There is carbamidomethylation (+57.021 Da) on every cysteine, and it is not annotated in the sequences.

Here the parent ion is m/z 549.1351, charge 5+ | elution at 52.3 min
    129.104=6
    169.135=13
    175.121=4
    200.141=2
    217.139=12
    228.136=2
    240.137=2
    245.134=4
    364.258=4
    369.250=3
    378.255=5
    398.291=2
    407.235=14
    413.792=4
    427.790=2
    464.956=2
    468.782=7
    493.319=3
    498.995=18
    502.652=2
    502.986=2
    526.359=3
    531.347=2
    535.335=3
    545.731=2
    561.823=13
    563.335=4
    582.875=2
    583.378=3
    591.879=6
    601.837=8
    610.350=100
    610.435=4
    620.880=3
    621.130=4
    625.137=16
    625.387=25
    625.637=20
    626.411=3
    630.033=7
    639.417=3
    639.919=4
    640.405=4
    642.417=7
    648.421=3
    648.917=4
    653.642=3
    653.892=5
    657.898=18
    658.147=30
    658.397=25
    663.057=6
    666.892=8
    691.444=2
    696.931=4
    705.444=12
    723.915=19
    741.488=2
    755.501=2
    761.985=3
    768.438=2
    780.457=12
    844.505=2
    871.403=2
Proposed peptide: LMIRKLVAEKLNIPWNHIRLQR - firm
Formula: C125H213N39O28S; Calculated monoisotopic mass: 2740.6163 Da; Mass error: +8.3 ppm; Bond coverage: 12 of 21; Protein match: L-aminoadipate-semialdehyde dehydrogenase-phosphopantetheinyl transferase (AASDHPPT, Q9NRN7); Taxon: Homo sapiens; Precursor neutral mass: 2740.639 Da
What each peak is:
ion	m/z
y1	175.121
y7 2+	468.782
y8 2+	561.823
y9 2+	610.350
y9 3+	407.235
y10 2+	666.892
y11 2+	723.915
y12 2+	780.457
y13 2+	844.505
y13 3+	563.335
y15 3+	630.033
y16 3+	663.057
b2	245.134
b5	642.417
b6	755.501
b6 2+	378.255
b7 2+	427.790
b10 2+	591.879
b11 2+	648.421
b12 2+	705.444
b13 2+	761.985
y9-NH3 2+	601.837
b5-NH3	625.387
b6-H2O 2+	369.250
b10-H2O 2+	582.875
b11-H2O 2+	639.417
b12-NH3 2+	696.931
a2	217.139
prec-NH3 5+	545.731
internal-LN-CO	200.141
internal-LN	228.136
internal-IRK	398.291
b10-H2O 2+ 13C	583.378
b11-H2O 2+ 13C	639.919
b11 2+ 13C	648.917

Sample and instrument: Sample source (organism): Homo sapiens. For digestion, trypsin was used. MS/MS fragmentation: HCD.